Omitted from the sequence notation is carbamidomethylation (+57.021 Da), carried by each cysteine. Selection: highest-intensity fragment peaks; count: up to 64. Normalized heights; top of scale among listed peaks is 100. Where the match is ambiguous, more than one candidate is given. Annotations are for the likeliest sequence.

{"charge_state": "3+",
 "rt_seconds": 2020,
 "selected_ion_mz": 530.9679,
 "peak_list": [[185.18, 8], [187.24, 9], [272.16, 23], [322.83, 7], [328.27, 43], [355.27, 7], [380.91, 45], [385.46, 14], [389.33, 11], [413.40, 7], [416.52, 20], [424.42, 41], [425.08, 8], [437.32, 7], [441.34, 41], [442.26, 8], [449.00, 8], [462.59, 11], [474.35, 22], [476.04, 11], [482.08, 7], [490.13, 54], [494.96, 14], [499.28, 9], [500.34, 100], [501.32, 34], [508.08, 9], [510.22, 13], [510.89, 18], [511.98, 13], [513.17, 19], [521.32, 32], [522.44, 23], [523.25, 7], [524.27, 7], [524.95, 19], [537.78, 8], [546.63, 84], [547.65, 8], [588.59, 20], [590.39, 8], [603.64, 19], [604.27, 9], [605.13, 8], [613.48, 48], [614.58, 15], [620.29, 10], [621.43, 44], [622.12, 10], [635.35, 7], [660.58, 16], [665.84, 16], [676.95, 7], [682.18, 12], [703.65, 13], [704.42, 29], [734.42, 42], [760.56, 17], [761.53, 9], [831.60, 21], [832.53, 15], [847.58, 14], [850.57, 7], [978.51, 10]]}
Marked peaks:
272.16,y2 +PR
385.46,y3 +I
500.34,y4 +D
613.48,y5 +L
665.84,y11++
482.08,y12+++ +L
389.33,b3 +FLK
978.51,b8
490.13,b8++
546.63,b9++ +L
604.27,b10++ +D
660.58,b11++ +I
380.91,y6++ or b6++
416.52,y7++ or b7++
760.56,y6 or b6
831.60,y7 or b7
501.32,y4 isotope
614.58,y5 isotope
First choice: FLKEEIAFLDIPR
Certainty: 0.99
Modifications: none
Bond coverage: 7 of 12
Protein's organism: Eubacterium limosum

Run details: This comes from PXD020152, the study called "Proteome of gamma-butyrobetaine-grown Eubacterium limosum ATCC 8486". Taxonomy: Eubacterium limosum. Sample details: strain: ATCC 8486; genome: CP019962.1; material: cells; treatment: gamma-butyrobetaine as growth substrate; dose: 50 mM; medium: defined anaerobic low salt medium. Digestion protease: trypsin. Which instrument? Orbitrap Fusion. Fragment masses are of low resolution, good to about 0.5 m/z.